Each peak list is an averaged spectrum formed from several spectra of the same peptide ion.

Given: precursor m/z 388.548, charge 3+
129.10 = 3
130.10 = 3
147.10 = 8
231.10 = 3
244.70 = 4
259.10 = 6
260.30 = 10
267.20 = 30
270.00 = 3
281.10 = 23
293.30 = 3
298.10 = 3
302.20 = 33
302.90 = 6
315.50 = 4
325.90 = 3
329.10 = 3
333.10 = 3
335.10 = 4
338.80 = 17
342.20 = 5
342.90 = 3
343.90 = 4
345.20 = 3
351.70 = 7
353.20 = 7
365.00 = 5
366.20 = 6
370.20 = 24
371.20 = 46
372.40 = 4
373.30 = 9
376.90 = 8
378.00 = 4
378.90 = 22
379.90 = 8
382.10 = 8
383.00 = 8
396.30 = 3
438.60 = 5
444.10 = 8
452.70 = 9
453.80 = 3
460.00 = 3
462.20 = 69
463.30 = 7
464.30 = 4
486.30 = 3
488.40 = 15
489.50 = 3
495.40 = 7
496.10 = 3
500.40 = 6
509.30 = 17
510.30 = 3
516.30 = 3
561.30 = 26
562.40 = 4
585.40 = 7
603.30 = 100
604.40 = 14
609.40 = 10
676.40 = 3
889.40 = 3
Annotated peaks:
147.10 y1 +K
260.30 y2 +I
373.30 y3 +L
488.40 y4 +D
603.30 y5 +D
302.20 y5^2
351.70 y6^2 +V
462.20 b4
561.30 b5 +V
281.10 b5^2
676.40 b6 +D
338.80 b6^2
396.30 b7^2 +D
452.70 b8^2 +L
129.10 y1-H2O
371.20 y7-H2O^2
509.30 b9^2 or y9-H2O^2
463.30 b4+i
489.50 y4+i
562.40 b5+i
604.40 y5+i
Peptide call: KEFGVDDLIK (0.99)
Molecular formula: C53H86N12O17 | Calculated mass: 1162.6234 Da | Source protein: Sec14 cytosolic factor (sec14, Q10137)

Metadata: The specimen is from Schizosaccharomyces pombe. Spectra were acquired by CID fragmentation. Fragment m/z values are accurate only to about 0.5.